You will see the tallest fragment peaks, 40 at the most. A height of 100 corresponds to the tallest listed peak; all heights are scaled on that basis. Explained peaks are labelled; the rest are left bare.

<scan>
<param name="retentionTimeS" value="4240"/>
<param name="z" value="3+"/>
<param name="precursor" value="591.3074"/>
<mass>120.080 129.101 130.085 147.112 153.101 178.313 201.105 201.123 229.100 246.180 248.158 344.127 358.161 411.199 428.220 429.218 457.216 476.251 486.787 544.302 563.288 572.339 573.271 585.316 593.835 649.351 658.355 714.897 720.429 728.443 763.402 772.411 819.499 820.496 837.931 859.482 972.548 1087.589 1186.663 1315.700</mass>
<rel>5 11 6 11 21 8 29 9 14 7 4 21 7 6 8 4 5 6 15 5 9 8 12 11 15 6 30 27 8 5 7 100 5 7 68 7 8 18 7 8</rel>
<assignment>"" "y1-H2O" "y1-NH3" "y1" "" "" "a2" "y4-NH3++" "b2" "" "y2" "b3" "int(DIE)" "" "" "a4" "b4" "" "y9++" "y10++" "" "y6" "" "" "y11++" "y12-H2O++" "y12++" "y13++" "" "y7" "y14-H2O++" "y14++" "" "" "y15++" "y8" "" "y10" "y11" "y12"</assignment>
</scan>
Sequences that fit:
  PMDIEVDIMRPGGLTK: 99%
Modified residues: none | Theoretical neutral mass: 1770.9008 Da | Precursor mass error: -0.3 ppm | Matched intensity: 79% | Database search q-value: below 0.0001 | Observed mass: 1770.900 Da

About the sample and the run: Organisms in this study: Yarrowia lipolytica and Rhodotorula toruloides. Experimental condition: strain: IFO0880; material: cells; method: label-free data-dependent acquisition, Orbitrap Fusion Lumos. Protease for the digest: trypsin. Fragmentation technique: HCD.